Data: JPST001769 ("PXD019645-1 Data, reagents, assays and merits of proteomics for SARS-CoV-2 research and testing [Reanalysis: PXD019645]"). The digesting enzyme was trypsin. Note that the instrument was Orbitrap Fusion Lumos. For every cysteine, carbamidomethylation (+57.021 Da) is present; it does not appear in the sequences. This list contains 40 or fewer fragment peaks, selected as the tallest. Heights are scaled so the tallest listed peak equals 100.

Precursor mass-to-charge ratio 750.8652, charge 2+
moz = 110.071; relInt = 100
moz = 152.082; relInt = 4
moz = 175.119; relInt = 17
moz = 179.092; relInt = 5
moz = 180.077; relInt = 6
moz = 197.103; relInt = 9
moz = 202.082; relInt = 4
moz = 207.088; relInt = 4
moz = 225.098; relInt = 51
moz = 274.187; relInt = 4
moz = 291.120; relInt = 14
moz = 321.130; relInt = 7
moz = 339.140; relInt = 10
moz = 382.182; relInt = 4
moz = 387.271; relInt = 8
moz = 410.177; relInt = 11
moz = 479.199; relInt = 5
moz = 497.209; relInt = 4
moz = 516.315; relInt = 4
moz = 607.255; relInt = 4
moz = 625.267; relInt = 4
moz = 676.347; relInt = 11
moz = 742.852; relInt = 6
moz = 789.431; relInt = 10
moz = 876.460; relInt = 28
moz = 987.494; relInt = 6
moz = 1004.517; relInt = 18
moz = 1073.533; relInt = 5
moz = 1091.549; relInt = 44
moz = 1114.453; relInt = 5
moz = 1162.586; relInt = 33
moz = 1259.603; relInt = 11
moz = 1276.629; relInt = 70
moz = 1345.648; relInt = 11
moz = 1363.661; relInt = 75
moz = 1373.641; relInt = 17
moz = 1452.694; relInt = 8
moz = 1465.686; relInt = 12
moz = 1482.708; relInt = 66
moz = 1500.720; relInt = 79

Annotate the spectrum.
* 175.119 = y1
* 274.187 = y2
* 387.271 = y3
* 516.315 = y4
* 676.347 = y5
* 789.431 = y6
* 876.460 = y7
* 1004.517 = y8
* 1091.549 = y9
* 1162.586 = y10
* 1276.629 = y11
* 1363.661 = y12
* 225.098 = b2
* 339.140 = b3
* 410.177 = b4
* 497.209 = b5
* 625.267 = b6
* 1114.453 = b10
* 987.494 = y8-NH3
* 1073.533 = y9-H2O
* 1259.603 = y11-NH3
* 1345.648 = y12-H2O
* 207.088 = b2-H2O
* 321.130 = b3-H2O
* 479.199 = b5-H2O
* 607.255 = b6-H2O
* 197.103 = a2
* 382.182 = a4
* 1500.720 = parent
* 202.082 = internal-SN
* 110.071 = imm. H

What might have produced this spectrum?
HSNASQSLCEIVR (99%)

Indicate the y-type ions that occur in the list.
y1, y2, y3, y4, y5, y6, y7, y8, y9, y10, y11 and y12.

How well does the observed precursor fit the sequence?
Calculation gives m/z 750.8648, hence an error of +0.5 ppm.